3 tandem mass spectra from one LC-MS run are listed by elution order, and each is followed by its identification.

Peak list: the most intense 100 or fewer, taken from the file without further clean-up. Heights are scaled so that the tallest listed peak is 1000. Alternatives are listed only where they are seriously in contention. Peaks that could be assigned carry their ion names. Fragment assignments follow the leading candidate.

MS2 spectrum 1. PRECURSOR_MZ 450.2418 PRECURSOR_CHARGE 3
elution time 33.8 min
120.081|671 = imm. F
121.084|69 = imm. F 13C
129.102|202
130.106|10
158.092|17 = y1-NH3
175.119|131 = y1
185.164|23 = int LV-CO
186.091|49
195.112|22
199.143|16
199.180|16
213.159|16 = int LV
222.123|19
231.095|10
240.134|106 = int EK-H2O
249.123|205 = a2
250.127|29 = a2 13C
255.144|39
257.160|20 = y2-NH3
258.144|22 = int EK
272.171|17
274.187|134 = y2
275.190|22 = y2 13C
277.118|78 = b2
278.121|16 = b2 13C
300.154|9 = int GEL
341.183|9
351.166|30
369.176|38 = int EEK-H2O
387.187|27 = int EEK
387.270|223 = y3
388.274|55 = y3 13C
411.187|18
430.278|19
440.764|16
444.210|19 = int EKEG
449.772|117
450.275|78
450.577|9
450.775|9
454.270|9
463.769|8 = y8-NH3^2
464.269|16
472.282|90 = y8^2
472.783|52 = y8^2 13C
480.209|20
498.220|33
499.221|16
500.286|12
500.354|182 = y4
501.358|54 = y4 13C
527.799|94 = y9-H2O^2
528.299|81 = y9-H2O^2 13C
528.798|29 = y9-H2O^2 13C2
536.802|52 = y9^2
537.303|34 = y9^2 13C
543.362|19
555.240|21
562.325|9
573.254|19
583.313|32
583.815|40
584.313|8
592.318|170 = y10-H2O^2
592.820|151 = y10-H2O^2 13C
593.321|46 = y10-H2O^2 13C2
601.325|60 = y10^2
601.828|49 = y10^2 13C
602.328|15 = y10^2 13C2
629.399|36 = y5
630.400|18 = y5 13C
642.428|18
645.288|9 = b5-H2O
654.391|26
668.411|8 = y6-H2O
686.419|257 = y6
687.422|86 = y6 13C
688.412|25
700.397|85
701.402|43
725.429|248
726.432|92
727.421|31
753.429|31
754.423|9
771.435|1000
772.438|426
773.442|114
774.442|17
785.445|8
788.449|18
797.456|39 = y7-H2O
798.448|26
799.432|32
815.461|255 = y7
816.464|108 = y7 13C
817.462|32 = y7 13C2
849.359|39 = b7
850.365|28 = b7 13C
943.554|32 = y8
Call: FEEKEGELLVR
Probability correct: 99%

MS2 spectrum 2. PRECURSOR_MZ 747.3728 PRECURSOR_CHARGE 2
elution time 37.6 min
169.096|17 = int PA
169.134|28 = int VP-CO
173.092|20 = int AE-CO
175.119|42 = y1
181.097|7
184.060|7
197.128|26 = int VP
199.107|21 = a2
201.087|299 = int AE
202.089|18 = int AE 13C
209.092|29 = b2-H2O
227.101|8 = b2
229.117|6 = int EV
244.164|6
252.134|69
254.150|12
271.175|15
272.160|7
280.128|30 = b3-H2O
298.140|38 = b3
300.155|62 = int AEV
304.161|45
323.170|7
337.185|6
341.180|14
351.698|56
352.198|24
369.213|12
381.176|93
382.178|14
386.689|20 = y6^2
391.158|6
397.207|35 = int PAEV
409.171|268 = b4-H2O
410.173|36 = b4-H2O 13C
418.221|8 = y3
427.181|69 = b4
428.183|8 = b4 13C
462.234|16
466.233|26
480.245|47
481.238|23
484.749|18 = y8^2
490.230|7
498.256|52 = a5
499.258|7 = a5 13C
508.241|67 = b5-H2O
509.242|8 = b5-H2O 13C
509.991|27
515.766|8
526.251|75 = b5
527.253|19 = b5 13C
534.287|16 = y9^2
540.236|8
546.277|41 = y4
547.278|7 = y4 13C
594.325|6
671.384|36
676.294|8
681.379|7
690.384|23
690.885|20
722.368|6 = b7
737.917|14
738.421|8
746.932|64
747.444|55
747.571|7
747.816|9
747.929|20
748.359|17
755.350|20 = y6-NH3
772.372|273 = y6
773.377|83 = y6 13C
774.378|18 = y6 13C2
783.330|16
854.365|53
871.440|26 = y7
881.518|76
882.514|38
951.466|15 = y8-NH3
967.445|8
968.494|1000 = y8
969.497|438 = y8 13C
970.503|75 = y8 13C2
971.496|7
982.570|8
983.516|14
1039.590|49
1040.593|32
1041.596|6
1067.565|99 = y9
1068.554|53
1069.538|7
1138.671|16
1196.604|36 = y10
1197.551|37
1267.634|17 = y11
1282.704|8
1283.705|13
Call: EPAEVPVPEQGWR
Probability correct: 99%

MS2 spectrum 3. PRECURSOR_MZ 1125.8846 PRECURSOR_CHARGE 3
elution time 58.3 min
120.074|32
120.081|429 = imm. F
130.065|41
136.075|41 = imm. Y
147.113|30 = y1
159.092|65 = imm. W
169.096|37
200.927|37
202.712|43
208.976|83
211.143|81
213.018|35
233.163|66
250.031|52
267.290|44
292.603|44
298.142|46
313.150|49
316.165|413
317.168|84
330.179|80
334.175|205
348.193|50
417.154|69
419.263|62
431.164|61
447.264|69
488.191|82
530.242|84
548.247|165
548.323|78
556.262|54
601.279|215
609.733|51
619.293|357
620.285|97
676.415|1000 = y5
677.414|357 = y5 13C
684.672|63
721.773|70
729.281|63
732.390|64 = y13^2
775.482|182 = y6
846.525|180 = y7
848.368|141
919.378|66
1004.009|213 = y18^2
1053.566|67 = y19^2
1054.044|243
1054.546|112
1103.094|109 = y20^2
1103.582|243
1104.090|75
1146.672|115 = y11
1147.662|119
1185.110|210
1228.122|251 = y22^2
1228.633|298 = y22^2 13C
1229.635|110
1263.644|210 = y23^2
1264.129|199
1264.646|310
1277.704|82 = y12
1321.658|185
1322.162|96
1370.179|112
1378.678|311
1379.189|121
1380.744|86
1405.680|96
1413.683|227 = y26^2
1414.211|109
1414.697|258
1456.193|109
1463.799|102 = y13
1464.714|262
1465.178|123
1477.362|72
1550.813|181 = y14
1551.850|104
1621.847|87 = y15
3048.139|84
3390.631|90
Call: [+42.0106]-SFLC[+57.0215]ANDASYVVAQWASWMSGGVAVPLYRK
Probability correct: 99%

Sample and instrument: organism=Homo sapiens. The experiment used HCD for fragmentation.